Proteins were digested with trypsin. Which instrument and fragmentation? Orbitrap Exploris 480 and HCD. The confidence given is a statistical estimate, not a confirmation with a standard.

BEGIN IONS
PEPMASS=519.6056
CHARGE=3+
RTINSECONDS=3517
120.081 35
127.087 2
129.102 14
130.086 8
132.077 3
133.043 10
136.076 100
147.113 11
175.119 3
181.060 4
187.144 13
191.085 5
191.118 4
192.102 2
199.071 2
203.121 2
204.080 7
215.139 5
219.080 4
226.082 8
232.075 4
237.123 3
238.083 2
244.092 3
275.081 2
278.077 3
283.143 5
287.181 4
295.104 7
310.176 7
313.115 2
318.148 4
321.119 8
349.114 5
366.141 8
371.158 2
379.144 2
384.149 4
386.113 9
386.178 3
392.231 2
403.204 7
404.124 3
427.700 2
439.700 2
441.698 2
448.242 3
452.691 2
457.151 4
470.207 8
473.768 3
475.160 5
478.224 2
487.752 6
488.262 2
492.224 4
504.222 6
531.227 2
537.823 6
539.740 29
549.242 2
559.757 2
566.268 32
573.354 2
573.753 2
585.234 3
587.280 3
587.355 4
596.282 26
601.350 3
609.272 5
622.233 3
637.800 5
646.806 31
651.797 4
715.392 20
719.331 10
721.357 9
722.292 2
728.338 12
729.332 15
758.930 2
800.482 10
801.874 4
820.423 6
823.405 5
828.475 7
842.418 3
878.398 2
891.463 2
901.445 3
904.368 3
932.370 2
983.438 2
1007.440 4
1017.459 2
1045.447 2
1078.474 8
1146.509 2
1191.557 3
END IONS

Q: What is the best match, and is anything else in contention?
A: MVRTINLYYNNR
Confidence: 99%
Competing matches: n/a

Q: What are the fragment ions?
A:
mz,ion
136.076,imm Y
566.268,y4+
715.392,b6+
729.332,y5+
800.482,a7+
403.204,y3+
828.475,b7+
175.119,y1+
842.418,y6+
386.178,y3-NH3+
601.350,b5+
203.121,a2+
488.262,b4+
549.242,y4-NH3+
573.354,a5+